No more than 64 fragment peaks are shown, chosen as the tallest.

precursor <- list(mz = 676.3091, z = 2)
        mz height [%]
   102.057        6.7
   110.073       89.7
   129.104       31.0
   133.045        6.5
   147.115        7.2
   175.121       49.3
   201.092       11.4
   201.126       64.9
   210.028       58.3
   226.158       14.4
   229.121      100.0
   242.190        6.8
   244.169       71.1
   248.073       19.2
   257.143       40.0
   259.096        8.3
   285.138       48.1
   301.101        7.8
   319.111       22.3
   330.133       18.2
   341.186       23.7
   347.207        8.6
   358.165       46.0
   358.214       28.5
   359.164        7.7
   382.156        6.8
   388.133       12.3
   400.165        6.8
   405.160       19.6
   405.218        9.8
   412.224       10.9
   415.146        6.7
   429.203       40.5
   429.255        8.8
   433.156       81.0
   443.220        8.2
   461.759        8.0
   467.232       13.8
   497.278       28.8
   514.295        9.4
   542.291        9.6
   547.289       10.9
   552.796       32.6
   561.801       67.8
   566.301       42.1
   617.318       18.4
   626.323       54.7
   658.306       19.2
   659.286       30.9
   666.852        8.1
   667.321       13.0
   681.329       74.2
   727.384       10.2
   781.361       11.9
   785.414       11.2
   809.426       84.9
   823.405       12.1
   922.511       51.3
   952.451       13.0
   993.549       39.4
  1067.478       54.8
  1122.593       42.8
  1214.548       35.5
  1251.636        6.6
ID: HFDEFEAEATR - 0.99
Modifications: none
Molecular formula: C59H82N16O21
Theoretical neutral mass: 1350.5840 Da
Backbone bonds with an ion: 7 of 10
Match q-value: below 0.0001
Labelled peaks:
E immonium	102.057
H immonium	110.073
y1+	175.121
a2+	257.143
b2+	285.138
internal-EAE	330.133
y3+	347.207
b3-H2O+	382.156
b3+	400.165
y5+	547.289
y7+	823.405
y8+	952.451
y9+	1067.478
y10+	1214.548
Likely also present: VEEALKDVYER, 2+, precursor 675.86. Ions: b2+ 229.121, b3+ 358.165, b4+ 429.203, y3+ 467.232, b5+ 542.291, y4+ 566.301, y5+ 681.329, b7+ 785.414, y6+ 809.426, y7+ 922.511, y8+ 993.549, y9+ 1122.593, y10+ 1251.636

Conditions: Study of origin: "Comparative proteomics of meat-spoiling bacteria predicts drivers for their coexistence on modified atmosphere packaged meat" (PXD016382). Protein cleavage by trypsin. Run on Q Exactive HF-X, fragmented with HCD.